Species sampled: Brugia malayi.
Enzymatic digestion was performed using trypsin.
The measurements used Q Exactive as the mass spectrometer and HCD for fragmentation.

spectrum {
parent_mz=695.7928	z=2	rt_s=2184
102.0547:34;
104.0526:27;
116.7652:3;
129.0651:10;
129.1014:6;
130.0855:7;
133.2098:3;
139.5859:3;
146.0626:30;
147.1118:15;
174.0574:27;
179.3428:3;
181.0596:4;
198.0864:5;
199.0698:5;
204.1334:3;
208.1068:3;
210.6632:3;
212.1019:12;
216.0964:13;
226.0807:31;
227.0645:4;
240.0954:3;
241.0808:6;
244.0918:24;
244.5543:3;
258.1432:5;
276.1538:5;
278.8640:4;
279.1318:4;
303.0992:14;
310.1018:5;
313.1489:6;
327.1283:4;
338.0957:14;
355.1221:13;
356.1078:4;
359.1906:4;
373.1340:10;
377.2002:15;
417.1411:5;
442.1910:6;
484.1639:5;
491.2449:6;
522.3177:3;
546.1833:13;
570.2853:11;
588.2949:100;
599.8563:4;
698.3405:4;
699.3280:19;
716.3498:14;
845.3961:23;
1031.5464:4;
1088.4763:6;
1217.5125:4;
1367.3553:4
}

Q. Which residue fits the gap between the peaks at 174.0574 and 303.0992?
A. The step is 129.0418; glutamate (E) has residue mass 129.0426 and matches it.

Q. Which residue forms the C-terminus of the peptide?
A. It is lysine (K).

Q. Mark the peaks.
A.
mz,ion
147.11,y1 +K
276.15,y2 +E
377.20,y3 +T
491.24,y4 +N
588.29,y5 +P
716.35,y6 +Q
845.40,y7 +E
1088.48,y9 +NE
1217.51,y10 +E
174.06,b1 +[Acetyl]-M
303.10,b2 +E
417.14,b3 +N
546.18,b4 +E
129.10,y1-H2O
130.09,y1-NH3
258.14,y2-H2O
359.19,y3-H2O
570.29,y5-H2O
698.34,y6-H2O
699.33,y6-NH3
146.06,a1
198.09,int. NT-H2O
212.10,int. PN
216.10,int. NT
226.08,int. EN-H2O
244.09,int. EN
313.15,int. PNT
355.12,int. ENE-H2O
373.13,int. ENE
442.19,int. PNTE
102.05,immonium E
104.05,immonium M

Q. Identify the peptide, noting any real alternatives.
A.
- [Acetyl]-MENEEQPNTEK (near certain)

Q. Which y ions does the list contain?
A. y1, y2, y3, y4, y5, y6, y7, y9 and y10.

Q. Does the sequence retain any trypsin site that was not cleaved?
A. No site was missed.